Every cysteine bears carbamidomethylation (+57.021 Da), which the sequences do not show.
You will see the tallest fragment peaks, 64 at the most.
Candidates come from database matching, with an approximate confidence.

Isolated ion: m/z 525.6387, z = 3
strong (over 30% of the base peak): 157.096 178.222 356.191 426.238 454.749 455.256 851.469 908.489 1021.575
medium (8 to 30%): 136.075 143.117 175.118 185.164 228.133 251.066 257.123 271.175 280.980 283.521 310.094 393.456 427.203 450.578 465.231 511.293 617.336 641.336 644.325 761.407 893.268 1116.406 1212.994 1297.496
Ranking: {"VGAGAVVIGPITLHDR": "99%"}
Mods: none; Molecular formula: C70H119N21O20; Monoisotopic mass: 1573.8940 Da; Error: +0.2 ppm; Intensity explained: 60%; Bond coverage: 10 of 15; Residues the ladder does not order: V1-G2, G4-A5, P10-I11, T12-L13, H14-D15
Peak identities:
y8+	908.489
y8++	454.749
b6+	455.256
y7+	851.469
b2+	157.096
y9+	1021.575
y7++	426.238
b5+	356.191
y5+	641.336
y9++	511.293
b3+	228.133
internal GAGA	257.123
y1+	175.118
y3+	427.203

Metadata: Sample organism: Mycolicibacterium smegmatis. Experimental condition: material: cells; genotype: CarD-FLAG; treatment: anhydrotetracycline induction; dose: 1 ng/mL anhydrotetracycline; time: stationary phase (24 h); medium: Middlebrook 7H9 with 0.2% glycerol and 0.05% Tween 80; extract: anti-FLAG immunoprecipitation eluate. Cleaved with trypsin. The instrument was Orbitrap Fusion Lumos, and the fragmentation method was HCD.